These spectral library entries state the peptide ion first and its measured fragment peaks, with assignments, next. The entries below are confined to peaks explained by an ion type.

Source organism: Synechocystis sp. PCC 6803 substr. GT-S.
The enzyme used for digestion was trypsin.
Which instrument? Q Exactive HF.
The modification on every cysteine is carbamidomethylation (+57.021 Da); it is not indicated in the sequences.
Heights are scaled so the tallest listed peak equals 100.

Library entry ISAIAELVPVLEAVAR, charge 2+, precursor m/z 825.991
157.133, 2.5 (internal AI-CO);
183.113, 3.6 (b2-H2O);
185.129, 2.1 (internal AI);
201.123, 2.8 (b2);
254.150, 16.4 (b3-H2O);
272.160, 16.0 (b3);
314.170, 6.8 (internal IAE);
343.197, 10.0 (internal SAIA);
357.250, 10.2 (a4);
385.246, 5.8 (b4);
413.238, 3.2 (internal AELV);
416.260, 2.6 (y4);
427.256, 2.2 (internal IAEL);
456.281, 2.6 (b5);
557.325, 2.1 (a6);
567.314, 9.7 (b6-H2O);
585.323, 15.4 (b6);
658.386, 2.2 (y6);
670.412, 2.9 (a7);
680.392, 3.2 (b7-H2O);
698.409, 7.1 (b7);
797.481, 3.4 (b8);
854.508, 100.0 (y8);
953.577, 34.7 (y9);
1066.663, 17.8 (y10);
1195.705, 19.8 (y11);
1266.741, 26.6 (y12);
1379.816, 1.9 (y13)
Reliability: 0.99

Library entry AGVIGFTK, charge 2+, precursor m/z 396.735
72.081, 86.2 (imm V);
74.060, 86.7 (imm T);
84.081, 12.3 (imm K-NH3);
86.097, 100.0 (imm L/I);
101.071, 28.0 (a2);
120.081, 16.5 (imm F);
129.066, 11.1 (b2);
129.102, 9.9 (y1-H2O);
147.113, 7.5 (y1);
228.133, 10.5 (b3);
452.250, 18.9 (y4);
565.334, 22.2 (y5)
Reliability: 0.95

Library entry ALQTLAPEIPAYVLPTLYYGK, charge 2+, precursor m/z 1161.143
185.128, 6.5 (b2);
212.102, 6.1 (internal QT-H2O);
215.138, 2.4 (internal TL);
227.102, 5.4 (internal PE);
230.113, 4.9 (internal QT);
242.148, 4.8 (internal LQ);
268.165, 6.4 (internal TLA-H2O);
286.176, 9.4 (internal TLA);
298.139, 2.6 (internal APE);
313.187, 9.5 (b3);
325.186, 5.5 (internal LQT-H2O);
340.185, 4.5 (internal PEI);
343.197, 4.5 (internal LQT);
367.198, 5.4 (y3);
396.223, 16.9 (b4-H2O);
411.223, 4.3 (internal LAPE);
414.234, 17.1 (b4);
499.324, 8.4 (a5);
509.308, 17.4 (b5-H2O);
527.318, 15.9 (b5);
530.261, 2.4 (y4);
544.312, 5.1 (internal PAYVL);
570.361, 4.6 (a6);
580.346, 25.3 (b6-H2O);
598.354, 27.9 (b6);
841.444, 41.7 (y7);
937.527, 4.3 (b9);
954.526, 17.6 (y8);
1053.607, 5.5 (y9);
1384.749, 50.0 (y12);
1497.837, 2.8 (y13);
1498.849, 4.1 (y13 13C);
1723.933, 100.0 (y15);
1794.961, 22.4 (y16)
Reliability: 0.99

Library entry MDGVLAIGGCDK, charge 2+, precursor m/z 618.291
86.097, 100.0 (imm L/I);
104.053, 30.4 (imm M);
129.102, 39.1 (y1-H2O);
147.113, 38.9 (y1);
219.080, 29.1 (a2);
247.074, 22.8 (b2);
304.096, 26.5 (b3);
536.213, 43.1 (y5);
649.297, 34.8 (y6);
720.332, 41.3 (y7);
833.417, 66.5 (y8);
989.505, 15.9 (y10)
Reliability: 0.99

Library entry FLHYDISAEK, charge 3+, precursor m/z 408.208
86.097, 100.0 (imm L/I);
102.055, 4.8 (imm E);
110.072, 11.0 (imm H);
120.081, 33.7 (imm F);
129.102, 10.0 (y1-H2O);
130.086, 5.7 (y1-NH3);
131.081, 2.0 (internal SA-CO);
136.076, 18.8 (imm Y);
147.113, 10.8 (y1);
159.076, 4.6 (internal SA);
173.129, 1.5 (internal IS-CO);
183.112, 9.3 (internal IS-H2O);
201.123, 8.9 (internal IS);
229.118, 3.6 (internal DI);
251.150, 6.0 (internal LH);
258.144, 5.1 (y2-H2O);
276.156, 5.2 (y2);
338.658, 5.6 (b5++);
398.217, 7.9 (b3);
416.156, 7.4 (internal HYD);
434.224, 18.6 (y4);
481.732, 4.3 (y8++);
529.240, 1.9 (internal LHYD);
538.273, 2.2 (y9++);
547.308, 1.6 (y5);
676.307, 13.4 (b5);
825.398, 2.2 (y7)
Reliability: 0.99